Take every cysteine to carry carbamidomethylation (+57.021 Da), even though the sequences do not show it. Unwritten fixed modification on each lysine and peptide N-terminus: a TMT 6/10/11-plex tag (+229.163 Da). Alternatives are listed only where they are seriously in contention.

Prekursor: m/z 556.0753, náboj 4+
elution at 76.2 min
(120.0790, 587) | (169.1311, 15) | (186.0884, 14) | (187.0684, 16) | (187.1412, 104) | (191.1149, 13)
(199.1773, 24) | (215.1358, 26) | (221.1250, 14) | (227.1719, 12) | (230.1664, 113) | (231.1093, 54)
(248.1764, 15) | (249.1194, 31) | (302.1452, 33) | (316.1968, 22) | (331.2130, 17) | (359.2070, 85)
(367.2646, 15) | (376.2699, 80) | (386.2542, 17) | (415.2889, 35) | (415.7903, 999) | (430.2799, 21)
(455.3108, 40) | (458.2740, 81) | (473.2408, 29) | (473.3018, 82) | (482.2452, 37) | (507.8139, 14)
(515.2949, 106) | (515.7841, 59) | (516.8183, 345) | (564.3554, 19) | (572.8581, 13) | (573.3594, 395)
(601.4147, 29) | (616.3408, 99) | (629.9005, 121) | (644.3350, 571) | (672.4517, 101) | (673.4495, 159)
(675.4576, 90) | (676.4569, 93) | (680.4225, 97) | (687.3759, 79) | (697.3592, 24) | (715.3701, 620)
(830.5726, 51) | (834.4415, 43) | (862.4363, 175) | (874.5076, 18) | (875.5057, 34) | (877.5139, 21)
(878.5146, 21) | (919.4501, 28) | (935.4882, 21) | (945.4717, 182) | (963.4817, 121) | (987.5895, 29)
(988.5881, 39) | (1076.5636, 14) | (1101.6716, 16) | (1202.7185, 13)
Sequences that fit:
* EVGEAFTILSDPKK - 0.99
Mods: only the fixed ones | Elemental formula: C93[13C]12H172N19[15N]3O29 | Calculated mass: 2220.2974 Da | Precursor mass error: -11.4 ppm | Cleavages seen: 13 of 13 | Taxon: Mus musculus | Observed mass: 2220.272 Da | Residues the ladder does not order: none
Annotated peaks:
| m/z | ion |
|---|---|
| 120.0790 | imm F |
| 187.0684 | internal-GE |
| 187.1412 | internal-TI-CO |
| 199.1773 | internal-IL-CO |
| 215.1358 | internal-TI |
| 221.1250 | internal-FT-CO |
| 227.1719 | internal-IL |
| 230.1664 | intact tag |
| 231.1093 | internal-FT-H2O |
| 249.1194 | internal-FT |
| 331.2130 | a1 |
| 359.2070 | b1 |
| 367.2646 | y2(2+) |
| 376.2699 | y1 |
| 415.7903 | y3(2+) |
| 430.2799 | a2 |
| 455.3108 | internal-PK |
| 458.2740 | b2 |
| 473.3018 | y4(2+) |
| 507.8139 | y5-H2O(2+) |
| 515.2949 | b3 |
| 516.8183 | y5(2+) |
| 564.3554 | y6-H2O(2+) |
| 573.3594 | y6(2+) |
| 616.3408 | a4 |
| 629.9005 | y7(2+) |
| 644.3350 | b4 |
| 680.4225 | y8(2+) |
| 687.3759 | a5 |
| 697.3592 | b5-H2O |
| 715.3701 | b5 |
| 830.5726 | y3 |
| 834.4415 | a6 |
| 862.4363 | b6 |
| 935.4882 | a7 |
| 945.4717 | b7-H2O |
| 963.4817 | b7 |
| 1076.5636 | b8 |

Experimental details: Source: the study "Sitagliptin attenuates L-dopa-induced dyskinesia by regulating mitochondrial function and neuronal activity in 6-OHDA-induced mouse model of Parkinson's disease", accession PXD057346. The sample was obtained from Mus musculus. Experimental condition: run type: fraction series; material: striatum; mixed conditions: vehicle + L-dopa and sitagliptin + L-dopa; fraction: fraction 07. The proteins had been digested by trypsin. Fragmentation was carried out by HCD, with Orbitrap Exploris 240 as the instrument.